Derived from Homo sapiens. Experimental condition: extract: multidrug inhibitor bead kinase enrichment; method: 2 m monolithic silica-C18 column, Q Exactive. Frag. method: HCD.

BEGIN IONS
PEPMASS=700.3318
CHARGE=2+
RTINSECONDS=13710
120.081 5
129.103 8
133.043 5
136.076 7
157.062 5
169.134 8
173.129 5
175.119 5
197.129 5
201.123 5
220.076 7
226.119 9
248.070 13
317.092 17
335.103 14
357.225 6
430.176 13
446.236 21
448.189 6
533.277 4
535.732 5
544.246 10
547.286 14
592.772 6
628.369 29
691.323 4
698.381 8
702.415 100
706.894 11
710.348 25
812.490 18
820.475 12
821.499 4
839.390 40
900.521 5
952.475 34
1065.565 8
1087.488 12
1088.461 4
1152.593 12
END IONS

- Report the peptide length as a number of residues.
  Length: 12 residues.

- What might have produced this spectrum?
  C[Carbamidomethyl]SSLLEYTPSSR (99%)

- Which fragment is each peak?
  133.043 [a1+]; 136.076 [imm Y]; 175.119 [y1+]; 220.076 [a2+]; 248.070 [b2+]; 317.092 [b3-H2O+]; 335.103 [b3+]; 430.176 [b4-H2O+]; 446.236 [y4+]; 448.189 [b4+]; 547.286 [y5+]; 691.323 [p-H2O++]; 710.348 [y6+]; 839.390 [y7+]; 952.475 [y8+]; 1065.565 [y9+]; 1152.593 [y10+]
Likely also present: SLRPEM[Oxidation]ENNPVLAPPSLSK (3+), giving 201.123 [b2+]; 357.225 [b3+]; 628.369 [y6+]; 812.490 [y8+]; 1087.488 [b9+]